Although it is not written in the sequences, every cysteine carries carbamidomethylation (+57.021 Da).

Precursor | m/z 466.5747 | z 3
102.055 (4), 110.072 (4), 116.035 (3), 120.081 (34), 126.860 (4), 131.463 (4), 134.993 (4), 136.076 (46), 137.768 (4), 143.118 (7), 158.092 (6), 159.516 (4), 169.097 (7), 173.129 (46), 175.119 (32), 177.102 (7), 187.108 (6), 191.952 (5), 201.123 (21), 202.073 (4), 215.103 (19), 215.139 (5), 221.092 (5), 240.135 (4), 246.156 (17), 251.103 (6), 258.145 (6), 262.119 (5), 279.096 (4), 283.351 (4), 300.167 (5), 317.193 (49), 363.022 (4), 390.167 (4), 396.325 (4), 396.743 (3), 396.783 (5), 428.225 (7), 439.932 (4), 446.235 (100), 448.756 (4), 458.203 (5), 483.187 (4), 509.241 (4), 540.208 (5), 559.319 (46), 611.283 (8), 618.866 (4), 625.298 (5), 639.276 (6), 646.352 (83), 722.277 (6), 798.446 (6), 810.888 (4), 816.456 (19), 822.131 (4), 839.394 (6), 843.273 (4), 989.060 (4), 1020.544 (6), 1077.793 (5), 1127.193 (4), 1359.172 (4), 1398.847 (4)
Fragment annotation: 175.119 [y1 +R]; 246.156 [y2 +A]; 317.193 [y3 +A]; 446.235 [y4 +E]; 559.319 [y5 +L]; 646.352 [y6 +S]; 816.456 [y8 +GL]; 1020.544 [y10 +GF]; 215.103 [b2 +VD]; 639.276 [b6]; 839.394 [b8 +LS]; 158.092 [y1-NH3]; 300.167 [y3-NH3]; 428.225 [y4-H2O]; 798.446 [y8-H2O]; 187.108 [a2]; 611.283 [a6]; 173.129 [int(LS-CO)]; 201.123 [int(LS)]; 221.092 [int(YG)]; 240.135 [int(GLS-H2O)]; 251.103 [int(DY-CO)]; 258.145 [int(GLS)]; 262.119 [int(GFG)]; 279.096 [int(DY)]; 483.187 [int(DYGF)]; 102.055 [E immonium]; 120.081 [F immonium]; 136.076 [Y immonium]
Candidate sequences:
  VDYGFGLSLEAAR (99%)
PTMs: none
Formula: C63H96N16O20
Calculated mass: 1396.6987 Da
Precursor error: +2.6 ppm
Bond coverage: 10 of 12
Taxon: Homo sapiens
Neutral mass: 1396.702 Da
Residues the ladder does not order: V1-D2, G4-F5

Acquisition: Taxon: Homo sapiens. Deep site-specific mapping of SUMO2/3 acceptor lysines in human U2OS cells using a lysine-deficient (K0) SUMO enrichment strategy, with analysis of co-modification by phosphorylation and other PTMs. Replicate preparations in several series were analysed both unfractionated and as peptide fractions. Sample conditions: strain: U2OS; material: cells; method: Q Exactive HF; fraction: F2. The digestion used trypsin. The data were collected using HCD fragmentation.